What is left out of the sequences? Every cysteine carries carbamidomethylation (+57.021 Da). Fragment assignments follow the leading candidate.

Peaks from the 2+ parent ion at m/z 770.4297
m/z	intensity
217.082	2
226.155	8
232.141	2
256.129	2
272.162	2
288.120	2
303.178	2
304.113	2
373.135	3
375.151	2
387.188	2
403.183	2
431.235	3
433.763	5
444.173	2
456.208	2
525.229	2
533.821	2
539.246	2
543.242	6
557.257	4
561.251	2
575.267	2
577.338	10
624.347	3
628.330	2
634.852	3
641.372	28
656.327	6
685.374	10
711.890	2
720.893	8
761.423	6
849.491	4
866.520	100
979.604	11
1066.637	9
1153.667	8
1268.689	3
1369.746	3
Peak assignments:
mz,ion
217.082,TD internal
226.155,PK internal
272.162,b3
288.120,ATD internal
303.178,y2
304.113,TDS internal
375.151,ATDS internal
387.188,b4
403.183,DSSL internal
431.235,y3
433.763,y7++
456.208,b5-H2O
533.821,y9++
543.242,b6-H2O
561.251,b6
577.338,y10++
624.347,y5-NH3
634.852,y11++
641.372,y5
656.327,b7-H2O
685.374,y12++
711.890,y13-H2O++
720.893,y13++
761.423,precursor-H2O++
849.491,y7-NH3
866.520,y7
979.604,y8
1066.637,y9
1153.667,y10
1268.689,y11
1369.746,y12
Leading candidate: VATDSSLPKPIQQR
ID confidence: high
Mods: none; Theoretical neutral mass: 1538.8417 Da; Bond coverage: 10 of 13; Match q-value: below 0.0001; Protein match: MAPEG family protein (CTHT_0027220, G0S6X6); Location: 51-64; Precursor neutral mass: 1538.845 Da; Order not fixed by the main ion series: P8-K9, P10-I11, Q13-R14

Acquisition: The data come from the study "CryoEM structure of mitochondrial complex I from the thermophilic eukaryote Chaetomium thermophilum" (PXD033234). The sample is from Thermochaetoides thermophila. The sample: material: purified mitochondrial complex I. The digest was prepared with trypsin. How were the spectra acquired? On Orbitrap Fusion Lumos, using HCD.